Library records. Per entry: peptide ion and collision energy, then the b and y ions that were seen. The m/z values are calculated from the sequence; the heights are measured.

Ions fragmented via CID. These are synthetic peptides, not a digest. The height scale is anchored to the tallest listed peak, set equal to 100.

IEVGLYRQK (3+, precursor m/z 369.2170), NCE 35
- Mz=216.1399; i=1; ann=y3++
- Mz=243.1339; i=15; ann=b2
- Mz=342.2024; i=2; ann=b3
- Mz=354.2136; i=1; ann=y5++
- Mz=382.7243; i=10; ann=y6++
- Mz=432.2585; i=100; ann=y7++
- Mz=480.2691; i=1; ann=b8++
- Mz=496.7798; i=34; ann=y8++

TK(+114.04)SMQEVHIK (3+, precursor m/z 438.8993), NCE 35
- Mz=147.1128; i=13; ann=y1
- Mz=199.1315; i=6; ann=y3++
- Mz=216.1161; i=2; ann=b3++
- Mz=248.6657; i=24; ann=y4++
- Mz=260.1969; i=25; ann=y2
- Mz=281.6363; i=13; ann=b4++
- Mz=313.1870; i=6; ann=y5++
- Mz=344.1928; i=28; ann=b2
- Mz=345.6656; i=18; ann=b5++
- Mz=377.2163; i=14; ann=y6++
- Mz=397.2558; i=40; ann=y3
- Mz=410.1869; i=11; ann=b6++
- Mz=431.2249; i=17; ann=b3
- Mz=442.7366; i=2; ann=y7++
- Mz=459.7211; i=3; ann=b7++
- Mz=486.2526; i=95; ann=y8++
- Mz=496.3242; i=66; ann=y4
- Mz=528.2505; i=41; ann=b8++
- Mz=562.2654; i=37; ann=b4
- Mz=584.7926; i=41; ann=b9++
- Mz=607.3215; i=23; ann=y9++
- Mz=625.3668; i=100; ann=y5
- Mz=690.3239; i=13; ann=b5
- Mz=753.4254; i=25; ann=y6
- Mz=819.3665; i=15; ann=b6
- Mz=918.4349; i=5; ann=b7
- Mz=971.4979; i=3; ann=y8

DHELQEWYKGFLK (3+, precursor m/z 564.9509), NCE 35
- Mz=253.0931; i=50; ann=b2
- Mz=260.1969; i=5; ann=y2
- Mz=296.6945; i=2; ann=y5++
- Mz=378.2262; i=6; ann=y6++
- Mz=382.1357; i=26; ann=b3
- Mz=407.2653; i=2; ann=y3
- Mz=464.2867; i=31; ann=y4
- Mz=469.7038; i=3; ann=b7++
- Mz=471.2658; i=56; ann=y7++
- Mz=495.2198; i=13; ann=b4
- Mz=535.7871; i=10; ann=y8++
- Mz=592.3817; i=27; ann=y5
- Mz=599.8164; i=16; ann=y9++
- Mz=615.2829; i=2; ann=b9++
- Mz=623.2784; i=15; ann=b5
- Mz=643.7936; i=6; ann=b10++
- Mz=656.3585; i=48; ann=y10++
- Mz=717.3279; i=19; ann=b11++
- Mz=720.8797; i=100; ann=y11++
- Mz=752.3210; i=44; ann=b6
- Mz=755.4450; i=40; ann=y6
- Mz=773.8699; i=27; ann=b12++
- Mz=938.4003; i=15; ann=b7
- Mz=941.5244; i=15; ann=y7
- Mz=1070.5669; i=10; ann=y8
- Mz=1101.4636; i=13; ann=b8

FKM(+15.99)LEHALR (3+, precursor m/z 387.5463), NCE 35
- Mz=175.1190; i=8; ann=y1
- Mz=248.6532; i=29; ann=y4++
- Mz=276.1707; i=15; ann=b2
- Mz=288.2030; i=12; ann=y2
- Mz=313.1745; i=4; ann=y5++
- Mz=333.1700; i=10; ann=b5++
- Mz=359.2401; i=40; ann=y3
- Mz=369.7165; i=27; ann=y6++
- Mz=401.6995; i=19; ann=b6++
- Mz=423.2061; i=10; ann=b3
- Mz=437.2180; i=8; ann=b7++
- Mz=443.2342; i=100; ann=y7++
- Mz=493.7600; i=2; ann=b8++
- Mz=496.2990; i=17; ann=y4
- Mz=507.2817; i=31; ann=y8++
- Mz=536.2901; i=2; ann=b4
- Mz=625.3416; i=4; ann=y5
- Mz=665.3327; i=4; ann=b5

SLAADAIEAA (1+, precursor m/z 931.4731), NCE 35
- Mz=343.1976; i=2; ann=b4
- Mz=458.2245; i=3; ann=b5
- Mz=529.2617; i=13; ann=b6
- Mz=589.2828; i=1; ann=y6
- Mz=642.3457; i=13; ann=b7
- Mz=660.3199; i=3; ann=y7
- Mz=771.3883; i=10; ann=b8
- Mz=842.4254; i=100; ann=b9

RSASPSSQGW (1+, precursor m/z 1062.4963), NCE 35
- Mz=315.1775; i=8; ann=b3
- Mz=402.2096; i=24; ann=b4
- Mz=477.2092; i=8; ann=y4
- Mz=499.2623; i=7; ann=b5
- Mz=564.2413; i=3; ann=y5
- Mz=586.2944; i=19; ann=b6
- Mz=661.2940; i=84; ann=y6
- Mz=673.3264; i=30; ann=b7
- Mz=748.3260; i=21; ann=y7
- Mz=801.3849; i=37; ann=b8
- Mz=819.3632; i=11; ann=y8
- Mz=858.4064; i=100; ann=b9
- Mz=906.3952; i=9; ann=y9

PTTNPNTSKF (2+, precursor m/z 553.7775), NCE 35
- Mz=166.0863; i=12; ann=y1
- Mz=199.1077; i=15; ann=b2
- Mz=294.1812; i=17; ann=y2
- Mz=298.6556; i=2; ann=y5++
- Mz=300.1554; i=6; ann=b3
- Mz=347.1819; i=8; ann=y6++
- Mz=381.2133; i=8; ann=y3
- Mz=404.2034; i=18; ann=y7++
- Mz=414.1983; i=39; ann=b4
- Mz=454.7273; i=9; ann=y8++
- Mz=471.2380; i=100; ann=b9++
- Mz=482.2609; i=15; ann=y4
- Mz=505.2511; i=11; ann=y9++
- Mz=511.2511; i=5; ann=b5
- Mz=596.3038; i=3; ann=y5
- Mz=625.2940; i=9; ann=b6
- Mz=693.3566; i=68; ann=y6
- Mz=726.3417; i=14; ann=b7
- Mz=807.3995; i=20; ann=y7
- Mz=813.3737; i=32; ann=b8
- Mz=908.4472; i=70; ann=y8
- Mz=941.4687; i=20; ann=b9
- Mz=1009.4949; i=14; ann=y9

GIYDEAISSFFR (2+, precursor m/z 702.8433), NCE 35
- Mz=322.1874; i=12; ann=y2
- Mz=334.1761; i=2; ann=b3
- Mz=449.2031; i=4; ann=b4
- Mz=469.2558; i=25; ann=y3
- Mz=556.2878; i=49; ann=y4
- Mz=578.2457; i=10; ann=b5
- Mz=617.7906; i=33; ann=y10++
- Mz=643.3198; i=100; ann=y5
- Mz=649.2828; i=24; ann=b6
- Mz=756.4039; i=41; ann=y6
- Mz=762.3668; i=63; ann=b7
- Mz=827.4410; i=26; ann=y7
- Mz=849.3989; i=33; ann=b8
- Mz=936.4309; i=10; ann=b9
- Mz=956.4836; i=10; ann=y8
- Mz=1071.5105; i=13; ann=y9
- Mz=1083.4993; i=7; ann=b10
- Mz=1230.5677; i=6; ann=b11
- Mz=1234.5739; i=8; ann=y10

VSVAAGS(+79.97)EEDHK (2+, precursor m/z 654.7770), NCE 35
- Mz=187.1077; i=4; ann=b2
- Mz=284.1717; i=34; ann=y2
- Mz=286.1761; i=15; ann=b3
- Mz=357.2133; i=28; ann=b4
- Mz=399.1987; i=9; ann=y3
- Mz=412.6447; i=2; ann=y6++
- Mz=428.2504; i=18; ann=b5
- Mz=476.6740; i=9; ann=y8++
- Mz=485.2718; i=5; ann=b6
- Mz=512.1926; i=100; ann=y9++
- Mz=528.2413; i=11; ann=y4
- Mz=561.7268; i=64; ann=y10++
- Mz=581.7242; i=4; ann=b11++
- Mz=605.2428; i=4; ann=y11++
- Mz=824.2822; i=15; ann=y6
- Mz=881.3036; i=60; ann=y7
- Mz=910.3553; i=8; ann=b9
- Mz=952.3408; i=54; ann=y8
- Mz=1023.3779; i=32; ann=y9
- Mz=1025.3823; i=24; ann=b10
- Mz=1122.4463; i=4; ann=y10
- Mz=1162.4413; i=7; ann=b11